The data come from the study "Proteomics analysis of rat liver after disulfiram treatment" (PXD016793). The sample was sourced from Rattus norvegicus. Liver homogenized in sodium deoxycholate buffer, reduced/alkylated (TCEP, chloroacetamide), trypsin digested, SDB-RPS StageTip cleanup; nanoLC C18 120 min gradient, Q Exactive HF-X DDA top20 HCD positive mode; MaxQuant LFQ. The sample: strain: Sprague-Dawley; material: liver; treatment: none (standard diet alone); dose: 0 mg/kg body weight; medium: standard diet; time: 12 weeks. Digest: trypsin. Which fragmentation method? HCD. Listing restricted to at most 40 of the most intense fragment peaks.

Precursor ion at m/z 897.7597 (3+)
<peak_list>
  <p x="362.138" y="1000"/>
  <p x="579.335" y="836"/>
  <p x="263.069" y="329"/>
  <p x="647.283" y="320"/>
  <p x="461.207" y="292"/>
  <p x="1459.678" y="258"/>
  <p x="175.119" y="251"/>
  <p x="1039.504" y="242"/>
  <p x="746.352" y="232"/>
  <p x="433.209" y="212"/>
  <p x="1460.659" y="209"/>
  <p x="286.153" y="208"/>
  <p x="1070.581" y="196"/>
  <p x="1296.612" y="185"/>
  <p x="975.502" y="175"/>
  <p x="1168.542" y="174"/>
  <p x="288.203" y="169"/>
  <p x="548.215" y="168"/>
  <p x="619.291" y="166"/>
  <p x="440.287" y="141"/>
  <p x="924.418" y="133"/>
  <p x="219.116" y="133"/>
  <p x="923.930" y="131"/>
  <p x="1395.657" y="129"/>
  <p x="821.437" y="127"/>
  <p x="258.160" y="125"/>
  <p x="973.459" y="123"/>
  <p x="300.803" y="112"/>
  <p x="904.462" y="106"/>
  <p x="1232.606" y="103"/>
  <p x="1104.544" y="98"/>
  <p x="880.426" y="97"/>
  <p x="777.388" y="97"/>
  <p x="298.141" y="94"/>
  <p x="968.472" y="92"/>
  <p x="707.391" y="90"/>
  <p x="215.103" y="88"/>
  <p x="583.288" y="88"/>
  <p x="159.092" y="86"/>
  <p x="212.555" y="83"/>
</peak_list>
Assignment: VDM(+15.99)VWVVGGSSVYQEAM(+15.99)NQPGHLR
ID confidence: 99%
Molecular formula: C116H179N33O37S2 | Calculated monoisotopic mass: 2690.2581 Da | Precursor mass error: -0.3 ppm | Intensity explained: 80% | Bond coverage: 16 of 23 | Protein: Dihydrofolate reductase (Dhfr, Q920D2) | Residues: 110-133 | Species: Rattus norvegicus | Precursor neutral mass: 2690.257 Da | Order not fixed by the main ion series: V1-D2, G8-V12, P20-H22
Matched peaks: 362.138 b3+, 579.335 y5+, 263.069 internal DM(+15.99), 647.283 b5+, 461.207 b4+, 1459.678 y12+, 175.119 y1+, 1039.504 y9+, 746.352 b6+, 433.209 a4+, 286.153 internal VW, 1296.612 y11+, 1168.542 y10+, 288.203 y2+, 548.215 internal DM(+15.99)VW, 619.291 a5+, 923.930 y17++, 1395.657 b13+, 821.437 y7+, 258.160 internal VW-CO, 973.459 y18++, 1232.606 b12+, 298.141 b3-CH4SO+, 968.472 y8+, 707.391 y6+, 215.103 b2+, 583.288 b5-CH4SO+, 159.092 imm W